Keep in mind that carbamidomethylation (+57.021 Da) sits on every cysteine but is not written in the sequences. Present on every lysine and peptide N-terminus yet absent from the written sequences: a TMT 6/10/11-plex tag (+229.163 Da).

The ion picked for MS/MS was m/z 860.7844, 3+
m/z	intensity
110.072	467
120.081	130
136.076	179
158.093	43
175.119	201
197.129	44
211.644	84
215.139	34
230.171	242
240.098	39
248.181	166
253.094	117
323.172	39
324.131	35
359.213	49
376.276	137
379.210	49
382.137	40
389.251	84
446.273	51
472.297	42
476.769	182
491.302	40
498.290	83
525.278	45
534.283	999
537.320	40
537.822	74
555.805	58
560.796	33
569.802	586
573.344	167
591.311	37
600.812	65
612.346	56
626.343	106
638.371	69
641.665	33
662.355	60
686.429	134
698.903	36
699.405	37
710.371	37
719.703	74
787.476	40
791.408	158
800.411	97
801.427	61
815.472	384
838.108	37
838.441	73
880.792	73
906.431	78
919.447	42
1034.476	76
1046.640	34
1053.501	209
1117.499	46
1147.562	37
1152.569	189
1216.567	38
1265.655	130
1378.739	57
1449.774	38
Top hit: EITLEHDALLVFDEVM[Oxidation]TGFR (high)
Modified residues: oxidation on M16; Molecular formula: C113[13C]4H183N26[15N]O36S; Monoisotopic mass: 2579.3144 Da; Error: +6.6 ppm; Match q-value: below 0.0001
Explained peaks: Imm-H (110.07), Imm-F (120.08), y1-NH3 (158.09), y1 (175.12), IT-H2O internal (197.13), IT internal (215.14), tag ion (230.17), HD internal (253.09), HDA internal (324.13), b1 (359.21), y3 (379.21), EHD internal (382.14), b2 (472.30), b6^2+ (476.77), b7-H2O^2+ (525.28), b7^2+ (534.28), b8-H2O^2+ (560.80), b8^2+ (569.80), b3 (573.34), b9^2+ (626.34), b4 (686.43), a5 (787.48), y7-CH4SO (791.41), b5 (815.47), y8-CH4SO (906.43), y9-CH4SO (1053.50), y9 (1117.50), y10-CH4SO (1152.57), y10 (1216.57), y11-CH4SO (1265.66), y12-CH4SO (1378.74), y13-CH4SO (1449.77)

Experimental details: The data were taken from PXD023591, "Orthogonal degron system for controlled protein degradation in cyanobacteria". The specimen is from Synechococcus elongatus PCC 7942 = FACHB-805. Proteolytic enzyme: trypsin.